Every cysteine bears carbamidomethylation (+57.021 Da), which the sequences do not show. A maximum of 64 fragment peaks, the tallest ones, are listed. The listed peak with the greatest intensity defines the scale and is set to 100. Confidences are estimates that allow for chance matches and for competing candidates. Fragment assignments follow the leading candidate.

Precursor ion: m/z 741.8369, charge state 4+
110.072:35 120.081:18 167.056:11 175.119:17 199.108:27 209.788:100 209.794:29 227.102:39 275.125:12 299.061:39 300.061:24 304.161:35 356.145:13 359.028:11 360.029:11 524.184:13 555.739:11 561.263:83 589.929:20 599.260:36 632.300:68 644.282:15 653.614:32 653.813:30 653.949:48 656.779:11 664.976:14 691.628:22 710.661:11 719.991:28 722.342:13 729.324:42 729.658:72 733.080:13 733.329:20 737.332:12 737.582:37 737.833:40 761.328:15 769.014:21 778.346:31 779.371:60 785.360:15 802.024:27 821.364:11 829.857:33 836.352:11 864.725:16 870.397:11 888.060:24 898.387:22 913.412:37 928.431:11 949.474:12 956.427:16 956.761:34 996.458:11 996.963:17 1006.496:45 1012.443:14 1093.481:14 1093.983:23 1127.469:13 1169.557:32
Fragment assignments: 175.119 [y1+], 304.161 [y2+], 561.263 [y5+], 632.300 [y6+], 779.371 [y7+], 949.474 [y9+], 1006.496 [y10+], 1169.557 [y11+], 653.813 [y12++], 722.342 [y13++], 996.458 [y17++], 870.397 [y22+++], 913.412 [y23+++], 956.427 [y24+++], 227.102 [b2+], 356.145 [b3+], 836.352 [b7+], 555.739 [b9++], 761.328 [b12++], 829.857 [b13++], 898.387 [b14++], 599.260 [b14+++], 653.614 [b15+++], 691.628 [b17+++], 1093.481 [b18++], 729.324 [b18+++], 778.346 [b19+++], 802.024 [b20+++], 199.108 [a2+], 737.332 [p-H2O++++], 737.582 [p-NH3++++], 275.125 [HH internal], 110.072 [H immonium], 120.081 [F immonium], 653.949 [b15+++ M+1], 729.658 [b18+++ M+1], 737.833 [p-NH3++++ M+1], 956.761 [y24+++ M+1], 996.963 [y17++ M+1], 1093.983 [b18++ M+1]
Peptide call: PEEQQSHHHHHHHHYGGLFAGAEER
Reliability: very strong, 99%
PTMs: none | Formula: C128H174N46O38 | Share of listed intensity explained: 71% | From protein: Zinc finger protein 281 (ZNF281, Q9Y2X9) | Protein's organism: Homo sapiens | Precursor neutral mass: 2963.318 Da

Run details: This sample is of Homo sapiens origin. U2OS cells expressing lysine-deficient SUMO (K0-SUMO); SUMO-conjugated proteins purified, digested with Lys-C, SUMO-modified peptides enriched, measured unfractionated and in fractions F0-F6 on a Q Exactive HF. The experiment used HCD for fragmentation.